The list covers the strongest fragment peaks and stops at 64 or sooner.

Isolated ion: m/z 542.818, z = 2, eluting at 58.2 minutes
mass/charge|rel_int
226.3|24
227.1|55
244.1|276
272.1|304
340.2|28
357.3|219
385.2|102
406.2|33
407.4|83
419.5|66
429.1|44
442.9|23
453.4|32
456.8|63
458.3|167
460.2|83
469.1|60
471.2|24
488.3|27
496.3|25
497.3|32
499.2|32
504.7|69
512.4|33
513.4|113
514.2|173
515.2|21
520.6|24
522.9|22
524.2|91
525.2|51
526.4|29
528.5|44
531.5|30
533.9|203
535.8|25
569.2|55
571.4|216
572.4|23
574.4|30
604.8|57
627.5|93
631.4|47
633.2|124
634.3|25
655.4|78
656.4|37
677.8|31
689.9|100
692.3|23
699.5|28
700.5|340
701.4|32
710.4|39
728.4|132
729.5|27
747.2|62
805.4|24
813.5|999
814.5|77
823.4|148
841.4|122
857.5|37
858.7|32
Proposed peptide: DGVLELTLPK, 0.99
Molecular formula: C49H85N11O16
Monoisotopic mass: 1083.6176 Da
Stretches of unproven order: D1-V3, P9-K10
Peaks accounted for: y2-NH3 227.1, y2 or a3 244.1, b3 272.1, y3-NH3 340.2, y3 357.3, b4 385.2, y7++ 407.4, y4 458.3, b5-H2O 496.3, b5 514.2, b5 isotope 515.2, p-H2O++ 533.9, y5 571.4, y5 isotope 572.4, b6 627.5, y6 700.5, y6 isotope 701.4, b7-H2O 710.4, b7 728.4, b7 isotope 729.5, y7 813.5, y7 isotope 814.5, b8-H2O 823.4, b8 841.4

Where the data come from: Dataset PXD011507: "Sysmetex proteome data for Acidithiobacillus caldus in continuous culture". Material from Acidithiobacillus caldus was analysed. Conditions of this sample: strain: DSM 8584; genome: GCF_000175575.2; setting: axenic continuous culture, 38 °C; medium: Mackintosh basal salt medium with 5 mM potassium tetrathionate, pH 2.0. The protease here was trypsin. The fragmentation method was CID, and the measurements were made on LTQ Orbitrap Elite. Fragment tolerance: 0.5 m/z.